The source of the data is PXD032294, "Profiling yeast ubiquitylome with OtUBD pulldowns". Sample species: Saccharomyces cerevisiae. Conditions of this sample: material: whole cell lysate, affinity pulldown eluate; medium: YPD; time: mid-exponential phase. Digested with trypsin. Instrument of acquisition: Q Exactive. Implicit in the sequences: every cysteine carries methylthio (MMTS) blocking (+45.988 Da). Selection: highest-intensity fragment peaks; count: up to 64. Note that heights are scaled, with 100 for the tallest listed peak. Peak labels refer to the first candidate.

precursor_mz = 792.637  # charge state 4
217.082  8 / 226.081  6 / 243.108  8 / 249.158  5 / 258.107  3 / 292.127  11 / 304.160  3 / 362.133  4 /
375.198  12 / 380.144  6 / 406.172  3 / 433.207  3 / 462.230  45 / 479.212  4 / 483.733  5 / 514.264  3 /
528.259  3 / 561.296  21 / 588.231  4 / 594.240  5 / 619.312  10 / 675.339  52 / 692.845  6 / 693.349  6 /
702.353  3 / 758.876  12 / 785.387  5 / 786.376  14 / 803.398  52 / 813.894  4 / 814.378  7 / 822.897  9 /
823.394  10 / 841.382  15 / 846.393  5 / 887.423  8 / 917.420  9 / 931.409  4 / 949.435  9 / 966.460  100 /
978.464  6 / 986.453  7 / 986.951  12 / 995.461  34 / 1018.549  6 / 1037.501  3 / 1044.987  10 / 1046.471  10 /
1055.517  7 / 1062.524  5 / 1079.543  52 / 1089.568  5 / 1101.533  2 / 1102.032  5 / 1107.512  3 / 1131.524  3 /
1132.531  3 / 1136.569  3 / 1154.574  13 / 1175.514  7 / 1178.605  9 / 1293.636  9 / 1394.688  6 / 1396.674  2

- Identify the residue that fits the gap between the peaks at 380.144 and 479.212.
  Measured gap 99.068 versus residue mass 99.068: a match to valine (V).

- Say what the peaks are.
  y2 = 304.160 | y3 = 375.198 | y4 = 462.230 | y5 = 561.296 | y6 = 675.339 | y7 = 803.398 | y8 = 966.460 | y8(2+) = 483.733 | y9 = 1079.543 | y10 = 1178.605 | y11 = 1293.636 | y12 = 1394.688 | b2 = 217.082 | b3 = 380.144 | b4 = 479.212 | b5 = 594.240 | b9 = 1055.517 | b9(2+) = 528.259 | b10 = 1154.574 | b13(2+) = 758.876 | b14(2+) = 822.897 | b15(2+) = 887.423 | b17(2+) = 995.461 | b18(2+) = 1044.987 | b19(2+) = 1101.533 | y7-18 = 785.387 | y7-17 = 786.376 | y8-17 = 949.435 | y9-17 = 1062.524 | b3-18 = 362.133 | b7-18 = 841.382 | b9-18 = 1037.501 | b10-18 = 1136.569 | b11-18(2+) = 619.312 | b12-18(2+) = 692.845 | b14-18(2+) = 813.894 | b14-17(2+) = 814.378 | b17-18(2+) = 986.453 | b17-17(2+) = 986.951 | internal NQ = 243.108 | internal QE = 258.107 | internal YQ = 292.127 | internal YQN = 406.172 | b12-18(2+)+i = 693.349 | b14(2+)+i = 823.394 | b19(2+)+i = 1102.032

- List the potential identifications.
  ESYVDKHPVVTFNQETDVIYQNVSAER [99%]